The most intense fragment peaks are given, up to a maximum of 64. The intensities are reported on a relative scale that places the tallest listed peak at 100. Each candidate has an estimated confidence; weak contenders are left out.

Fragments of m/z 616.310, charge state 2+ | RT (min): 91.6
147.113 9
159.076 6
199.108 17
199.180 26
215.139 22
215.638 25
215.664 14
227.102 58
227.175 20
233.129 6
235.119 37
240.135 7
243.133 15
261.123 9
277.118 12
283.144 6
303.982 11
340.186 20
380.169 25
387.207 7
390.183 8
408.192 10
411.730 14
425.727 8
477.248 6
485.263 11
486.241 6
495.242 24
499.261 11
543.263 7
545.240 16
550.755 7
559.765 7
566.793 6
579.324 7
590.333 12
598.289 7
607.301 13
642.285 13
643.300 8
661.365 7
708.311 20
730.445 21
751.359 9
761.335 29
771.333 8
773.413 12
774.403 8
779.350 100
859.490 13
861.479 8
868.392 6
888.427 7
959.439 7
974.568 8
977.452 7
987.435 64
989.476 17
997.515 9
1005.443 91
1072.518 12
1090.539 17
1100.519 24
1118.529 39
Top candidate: LFSQGHDVSNK, favoured
Observed mass: 1230.605 Da
Interpreted peaks: y(1) 147.113; y(10) 1118.529; y(10)^2 559.765; b(9)^2 486.241; b(10)^2 543.263; y(10)-H2O 1100.519; y(10)-H2O^2 550.755; prec-H2O^2 607.301

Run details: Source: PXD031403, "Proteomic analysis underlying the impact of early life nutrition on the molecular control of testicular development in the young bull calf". Organism(s): Bos taurus. Conditions of this sample: material: testes parenchyma. Proteins were subjected to digestion with trypsin. Acquired on Q Exactive with HCD.